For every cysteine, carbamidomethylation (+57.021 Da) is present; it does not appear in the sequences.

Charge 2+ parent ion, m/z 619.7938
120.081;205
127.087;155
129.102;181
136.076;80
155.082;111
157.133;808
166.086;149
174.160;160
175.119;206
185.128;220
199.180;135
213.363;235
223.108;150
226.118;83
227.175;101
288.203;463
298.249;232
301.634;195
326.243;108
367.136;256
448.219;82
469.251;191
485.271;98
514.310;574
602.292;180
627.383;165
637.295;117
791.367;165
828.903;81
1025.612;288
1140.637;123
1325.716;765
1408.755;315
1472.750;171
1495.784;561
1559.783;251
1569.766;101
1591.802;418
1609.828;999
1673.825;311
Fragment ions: 120.081 imm F, 127.087 a2, 155.082 b2, 166.086 y1, 223.108 y2, 448.219 y4, 602.292 y6, 637.295 b8, 791.367 b10
Matches:
- GPPGPSGSPGPQGF (prob. 0.90)
Mods: none
Chemical formula: C55H79N15O18
Cleavages seen: 5 of 13
Observed mass: 1237.573 Da
Peptide ends: one end was not made by the enzyme
Residues the ladder does not order: G1-P2, P3-S8, P9-G10, P11-Q12

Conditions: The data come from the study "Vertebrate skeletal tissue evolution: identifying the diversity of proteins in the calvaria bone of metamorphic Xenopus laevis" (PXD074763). Organism of origin: Xenopus laevis. Recorded for this sample: material: calvaria bone (frontoparietal); time: stage NF60 (metamorphic tadpole). Peptides were produced with trypsin as the protease. The experiment used Q Exactive HF-X as its mass spectrometer. Peaks come from MaxQuant's processed lists, in which most multiply charged fragments are given as 1+.